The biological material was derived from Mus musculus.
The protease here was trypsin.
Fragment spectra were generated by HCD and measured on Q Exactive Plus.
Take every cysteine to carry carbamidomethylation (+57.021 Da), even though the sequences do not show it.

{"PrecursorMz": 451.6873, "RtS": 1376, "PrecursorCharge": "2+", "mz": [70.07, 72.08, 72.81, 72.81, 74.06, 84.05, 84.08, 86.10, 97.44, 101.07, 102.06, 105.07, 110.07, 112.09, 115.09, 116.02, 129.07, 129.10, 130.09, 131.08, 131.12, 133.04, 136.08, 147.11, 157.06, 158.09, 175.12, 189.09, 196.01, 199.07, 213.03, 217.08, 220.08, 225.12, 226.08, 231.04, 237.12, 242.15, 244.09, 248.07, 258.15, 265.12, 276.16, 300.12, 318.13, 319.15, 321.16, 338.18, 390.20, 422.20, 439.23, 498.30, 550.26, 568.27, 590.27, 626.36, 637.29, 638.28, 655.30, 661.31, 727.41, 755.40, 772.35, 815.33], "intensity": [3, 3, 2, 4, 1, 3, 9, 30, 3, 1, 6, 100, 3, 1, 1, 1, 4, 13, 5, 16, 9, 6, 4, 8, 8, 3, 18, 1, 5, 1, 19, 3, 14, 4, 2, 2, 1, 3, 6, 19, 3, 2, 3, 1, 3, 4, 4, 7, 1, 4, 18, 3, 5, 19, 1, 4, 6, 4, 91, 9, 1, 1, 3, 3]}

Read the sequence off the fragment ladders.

A precursor at m/z 451.6873 with charge 2+ means a neutral mass of 901.360 Da.

y series from the C-terminal end, starting value H2O + H+ (19.018):
y1 175.12: +156.10 = R
y2 338.18: +163.06 = Y
y3 439.23: +101.05 = T
y4 568.27: +129.04 = E
y5 655.30: +87.03 = S
y6 815.33: +160.03 = C(+57.02)
What is left from the last y ion to MH+: 87.04 = S

So the match is SCSETYR, and its mass works out to 901.360 Da.

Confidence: 0.99
Matched peaks: {"74.06": "imm. T", "84.05": "imm. E-H2O", "102.06": "imm. E", "112.09": "imm. R-NH3", "133.04": "imm. C(cam)", "136.08": "imm. Y", "158.09": "y1-NH3", "175.12": "y1", "189.09": "internal SE-CO", "199.07": "internal SE-H2O", "217.08": "internal SE", "220.08": "a2", "237.12": "internal TY-CO", "248.07": "b2", "265.12": "internal TY", "300.12": "internal SET-H2O", "318.13": "internal SET", "319.15": "y5-H2O++", "321.16": "y2-NH3", "338.18": "y2", "422.20": "y3-NH3", "439.23": "y3", "550.26": "y4-H2O", "568.27": "y4", "637.29": "y5-H2O", "638.28": "y5-NH3", "655.30": "y5", "815.33": "y6"}